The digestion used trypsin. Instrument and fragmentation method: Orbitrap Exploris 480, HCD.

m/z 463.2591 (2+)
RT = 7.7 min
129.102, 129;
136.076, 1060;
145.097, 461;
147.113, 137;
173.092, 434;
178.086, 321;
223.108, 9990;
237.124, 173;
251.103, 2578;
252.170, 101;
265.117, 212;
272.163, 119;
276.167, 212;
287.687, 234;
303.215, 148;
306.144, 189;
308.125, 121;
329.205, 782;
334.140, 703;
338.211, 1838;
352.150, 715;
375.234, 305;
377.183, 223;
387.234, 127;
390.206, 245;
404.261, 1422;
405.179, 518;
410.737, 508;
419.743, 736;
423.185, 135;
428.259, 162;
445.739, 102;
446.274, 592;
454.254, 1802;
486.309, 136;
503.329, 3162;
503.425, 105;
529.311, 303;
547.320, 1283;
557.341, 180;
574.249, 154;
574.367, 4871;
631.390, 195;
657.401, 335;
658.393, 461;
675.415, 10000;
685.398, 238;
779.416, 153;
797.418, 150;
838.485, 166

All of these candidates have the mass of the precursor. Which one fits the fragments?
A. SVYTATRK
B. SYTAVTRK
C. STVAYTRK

B fits best. For the b and y ions, the match counts are 7 for A, 15 for B and 7 for C.

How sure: 99%
Peak annotations:
* 129.102 = y1-18
* 136.076 = Y immonium
* 145.097 = int(TA-28)
* 147.113 = y1
* 173.092 = int(TA)
* 223.108 = a2
* 237.124 = int(YT-28)
* 251.103 = b2
* 252.170 = y4(2+)
* 265.117 = int(YT)
* 272.163 = int(TAV)
* 287.687 = y5(2+)
* 303.215 = y2
* 329.205 = y6-18(2+)
* 334.140 = b3-18
* 338.211 = y6(2+)
* 352.150 = b3
* 387.234 = y3-17
* 390.206 = b7(2+)
* 404.261 = y3
* 405.179 = b4-18
* 410.737 = y7-18(2+)
* 419.743 = y7(2+)
* 423.185 = b4
* 428.259 = int(AVTR)
* 454.254 = p-18(2+)
* 503.329 = y4
* 557.341 = y5-17
* 574.367 = y5
* 657.401 = y6-18
* 658.393 = y6-17
* 675.415 = y6
* 838.485 = y7